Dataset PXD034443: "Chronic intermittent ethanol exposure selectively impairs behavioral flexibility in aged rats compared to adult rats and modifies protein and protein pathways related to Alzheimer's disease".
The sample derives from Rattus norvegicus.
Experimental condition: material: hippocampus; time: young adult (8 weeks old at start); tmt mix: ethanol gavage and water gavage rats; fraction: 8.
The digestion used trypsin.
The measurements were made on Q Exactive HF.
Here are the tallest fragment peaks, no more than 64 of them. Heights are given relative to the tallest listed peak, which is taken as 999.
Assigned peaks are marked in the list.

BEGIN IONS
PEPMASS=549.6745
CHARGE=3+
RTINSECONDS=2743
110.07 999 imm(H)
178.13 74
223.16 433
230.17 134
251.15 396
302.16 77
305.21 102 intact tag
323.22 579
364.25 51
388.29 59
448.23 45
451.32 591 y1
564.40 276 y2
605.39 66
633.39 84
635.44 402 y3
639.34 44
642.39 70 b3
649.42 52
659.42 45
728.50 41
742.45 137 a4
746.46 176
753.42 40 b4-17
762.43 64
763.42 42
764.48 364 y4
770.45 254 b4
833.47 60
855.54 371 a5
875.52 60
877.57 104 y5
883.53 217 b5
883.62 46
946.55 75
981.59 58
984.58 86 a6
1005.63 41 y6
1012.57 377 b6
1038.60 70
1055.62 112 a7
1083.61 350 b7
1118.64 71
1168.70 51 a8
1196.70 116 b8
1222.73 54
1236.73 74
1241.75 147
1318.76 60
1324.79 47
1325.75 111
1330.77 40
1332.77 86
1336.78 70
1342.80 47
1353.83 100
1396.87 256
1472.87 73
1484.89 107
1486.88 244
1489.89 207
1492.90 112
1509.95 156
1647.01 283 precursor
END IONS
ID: [+304.2071]-HLSQLEAIK[+304.2071]
Reliability: near certain, 99%
Mods: a TMTpro tag on the N-terminus and a TMTpro tag on K9 | Chemical formula: C62[13C]14H129N15[15N]4O20 | Monoisotopic mass: 1646.0012 Da | Explained intensity: 52% | Protein: Voltage-dependent calcium channel subunit alpha-2/delta-3 (Cacna2d3, Q8CFG5) | Location: 660-668 | Organism: Rattus norvegicus | Measured neutral mass: 1646.002 Da | Stretches of unproven order: H1-S3